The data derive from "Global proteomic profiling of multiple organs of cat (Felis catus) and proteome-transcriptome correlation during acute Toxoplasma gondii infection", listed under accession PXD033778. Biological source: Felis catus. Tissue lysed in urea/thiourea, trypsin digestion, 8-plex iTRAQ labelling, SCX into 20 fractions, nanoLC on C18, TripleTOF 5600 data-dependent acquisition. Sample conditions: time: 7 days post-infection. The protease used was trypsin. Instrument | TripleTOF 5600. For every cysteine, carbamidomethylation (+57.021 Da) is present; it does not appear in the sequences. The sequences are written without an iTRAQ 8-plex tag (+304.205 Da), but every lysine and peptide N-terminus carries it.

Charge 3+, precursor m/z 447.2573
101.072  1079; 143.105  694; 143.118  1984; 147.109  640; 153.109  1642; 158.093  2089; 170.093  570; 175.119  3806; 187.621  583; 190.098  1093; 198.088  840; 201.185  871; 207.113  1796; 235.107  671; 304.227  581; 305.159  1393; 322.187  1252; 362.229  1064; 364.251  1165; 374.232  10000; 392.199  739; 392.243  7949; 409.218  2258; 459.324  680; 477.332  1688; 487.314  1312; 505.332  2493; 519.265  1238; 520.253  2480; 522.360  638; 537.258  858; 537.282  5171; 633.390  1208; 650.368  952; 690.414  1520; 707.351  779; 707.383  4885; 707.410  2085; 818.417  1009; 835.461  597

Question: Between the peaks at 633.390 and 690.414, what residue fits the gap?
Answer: With a residue mass of 57.021, glycine (G) matches the gap of 57.024.

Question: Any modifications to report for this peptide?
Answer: Nope.

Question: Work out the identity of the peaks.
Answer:
392.243: b1
537.282: y4
707.383: y6
175.119: y1
505.332: b2
520.253: y4-NH3
409.218: y3
158.093: y1-NH3
207.113: int SF-CO
477.332: a2
690.414: b4
305.159: y2-NH3
487.314: b2-H2O
322.187: y2
519.265: y4-H2O
633.390: b3
364.251: a1
101.072: Q immonium
818.417: y7-NH3
650.368: y5
392.199: y3-NH3
235.107: int SF

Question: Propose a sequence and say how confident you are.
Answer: {"SLQGIQSFR": "99%"}

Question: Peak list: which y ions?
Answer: y1, y2, y3, y4, y5 and y6.